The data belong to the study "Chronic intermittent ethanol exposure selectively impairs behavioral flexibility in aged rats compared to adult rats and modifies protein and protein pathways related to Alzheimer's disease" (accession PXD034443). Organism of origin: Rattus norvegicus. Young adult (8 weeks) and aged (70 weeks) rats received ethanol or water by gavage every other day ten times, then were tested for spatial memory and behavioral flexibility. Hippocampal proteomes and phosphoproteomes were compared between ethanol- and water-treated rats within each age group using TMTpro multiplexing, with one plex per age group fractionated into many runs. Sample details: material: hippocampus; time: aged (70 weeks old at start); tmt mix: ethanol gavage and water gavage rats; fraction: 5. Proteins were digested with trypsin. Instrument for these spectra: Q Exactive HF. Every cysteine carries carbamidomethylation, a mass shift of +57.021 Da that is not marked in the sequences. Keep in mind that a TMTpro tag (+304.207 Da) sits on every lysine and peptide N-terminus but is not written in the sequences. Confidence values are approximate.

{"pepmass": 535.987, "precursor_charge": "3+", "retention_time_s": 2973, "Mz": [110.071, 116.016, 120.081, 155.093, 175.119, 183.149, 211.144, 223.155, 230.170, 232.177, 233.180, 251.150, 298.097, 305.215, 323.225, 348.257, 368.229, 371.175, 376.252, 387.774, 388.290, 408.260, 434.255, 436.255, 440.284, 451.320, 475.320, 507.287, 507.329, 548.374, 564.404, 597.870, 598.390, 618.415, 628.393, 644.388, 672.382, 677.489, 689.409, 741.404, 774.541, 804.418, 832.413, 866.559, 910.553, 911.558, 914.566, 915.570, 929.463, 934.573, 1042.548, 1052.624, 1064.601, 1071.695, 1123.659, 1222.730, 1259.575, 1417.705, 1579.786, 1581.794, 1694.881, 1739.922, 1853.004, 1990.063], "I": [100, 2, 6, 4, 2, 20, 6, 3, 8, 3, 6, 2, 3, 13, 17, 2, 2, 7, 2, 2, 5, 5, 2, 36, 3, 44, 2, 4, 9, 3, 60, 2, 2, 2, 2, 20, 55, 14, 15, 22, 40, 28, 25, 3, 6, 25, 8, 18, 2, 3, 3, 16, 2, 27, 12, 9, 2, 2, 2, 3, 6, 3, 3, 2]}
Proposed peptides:
- MVHCPILK, 99%
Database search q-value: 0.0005 | Protein match: Retinoic acid receptor responder protein 2 (Rarres2, Q5BK77) | Position in protein: 116-123 | Organism: Rattus norvegicus
Interpreted peaks:
110.071,H immonium
183.149,int. PI-CO
211.144,int. PI
298.097,int. HC
305.215,cleaved tag
371.175,int. CPI
387.774,y4++
408.260,a1
436.255,b1
451.320,y1
507.329,a2
564.404,y2
644.388,a3
672.382,b3
677.489,y3
774.541,y4
804.418,a4
832.413,b4
929.463,b5
934.573,y5
1042.548,b6